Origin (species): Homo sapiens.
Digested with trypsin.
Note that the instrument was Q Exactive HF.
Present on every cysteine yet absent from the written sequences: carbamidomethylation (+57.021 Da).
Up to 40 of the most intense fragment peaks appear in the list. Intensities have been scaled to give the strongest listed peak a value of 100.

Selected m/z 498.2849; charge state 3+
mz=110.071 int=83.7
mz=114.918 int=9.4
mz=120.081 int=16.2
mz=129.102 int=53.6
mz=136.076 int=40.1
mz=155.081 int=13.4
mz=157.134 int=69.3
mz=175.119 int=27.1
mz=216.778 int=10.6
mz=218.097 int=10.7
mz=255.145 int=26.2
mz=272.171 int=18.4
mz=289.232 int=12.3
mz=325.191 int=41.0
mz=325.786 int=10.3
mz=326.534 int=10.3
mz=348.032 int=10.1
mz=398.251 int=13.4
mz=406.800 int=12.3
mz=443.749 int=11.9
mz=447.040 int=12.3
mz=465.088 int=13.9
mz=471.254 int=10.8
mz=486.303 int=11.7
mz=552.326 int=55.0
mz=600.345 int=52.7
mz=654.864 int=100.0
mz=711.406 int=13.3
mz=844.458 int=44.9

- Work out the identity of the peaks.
  - y1, 175.119
- y2, 272.171
- y4, 486.303
- y5, 600.345
- y7, 844.458
- y12++, 654.864
- y13++, 711.406
- b4, 398.251
- b6, 552.326
- b7++, 325.191
- y2-NH3, 255.145
- a2, 157.134
- internal PG, 155.081
- imm F, 120.081

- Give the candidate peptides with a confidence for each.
  ALGRPGPPFNITPR (confidence 99%)

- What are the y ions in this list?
  y1, y2, y4, y5, y7, y12 and y13.

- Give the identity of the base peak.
  The ion at m/z 654.864 is y12++, corresponding to the last 12 residues (GRPGPPFNITPR), charge 2+.

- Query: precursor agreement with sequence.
  The calculated m/z equals 498.2843; accordingly, the error equals +1.2 ppm.